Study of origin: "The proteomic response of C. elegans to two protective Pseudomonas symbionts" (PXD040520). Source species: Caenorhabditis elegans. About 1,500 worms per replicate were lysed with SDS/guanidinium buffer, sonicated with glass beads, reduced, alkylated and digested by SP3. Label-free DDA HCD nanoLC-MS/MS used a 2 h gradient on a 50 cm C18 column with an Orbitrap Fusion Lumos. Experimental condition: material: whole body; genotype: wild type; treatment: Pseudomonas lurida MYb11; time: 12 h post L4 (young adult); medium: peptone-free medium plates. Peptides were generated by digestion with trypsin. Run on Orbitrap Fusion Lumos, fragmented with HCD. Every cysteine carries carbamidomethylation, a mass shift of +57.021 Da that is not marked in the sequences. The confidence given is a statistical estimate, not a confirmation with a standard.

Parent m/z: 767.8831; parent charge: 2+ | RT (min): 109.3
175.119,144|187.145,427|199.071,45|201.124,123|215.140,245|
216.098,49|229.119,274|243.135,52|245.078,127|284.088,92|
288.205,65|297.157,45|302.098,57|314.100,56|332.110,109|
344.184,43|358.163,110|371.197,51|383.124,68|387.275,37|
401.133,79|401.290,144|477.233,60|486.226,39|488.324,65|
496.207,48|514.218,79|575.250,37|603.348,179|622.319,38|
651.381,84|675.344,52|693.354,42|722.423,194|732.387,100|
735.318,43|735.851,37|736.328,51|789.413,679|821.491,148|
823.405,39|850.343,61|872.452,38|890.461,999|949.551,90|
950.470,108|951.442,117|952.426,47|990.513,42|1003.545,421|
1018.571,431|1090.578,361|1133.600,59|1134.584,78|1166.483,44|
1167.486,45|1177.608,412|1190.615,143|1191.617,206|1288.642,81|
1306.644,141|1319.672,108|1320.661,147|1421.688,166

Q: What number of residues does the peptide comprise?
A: A total of 14 residues.

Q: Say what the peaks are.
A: 175.119 (y1), 187.145 (int(LT-CO)), 201.124 (a2), 215.140 (int(LT)), 229.119 (b2), 245.078 (int(DE)), 288.205 (y2), 314.100 (int(DES-H2O)), 332.110 (int(DES)), 358.163 (b3), 401.290 (y3), 514.218 (b5-H2O), 603.348 (y5), 732.387 (y6), 789.413 (y7), 872.452 (y8-H2O), 890.461 (y8), 1003.545 (y9), 1090.578 (y10), 1177.608 (y11), 1288.642 (y12-H2O), 1306.644 (y12), 1421.688 (y13)

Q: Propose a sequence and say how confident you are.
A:
1. IDESSLTGESDLIR (confidence 0.99)
Likely interfering peptide: ELEHLAEQLASQTDEESQDK, charge 3, m/z 767.36; its peaks: 243.135 (b2), 477.233 (y4), 622.319 (b5), 735.318 (y6), 850.343 (y7), 1134.584 (b10), 1166.483 (y10)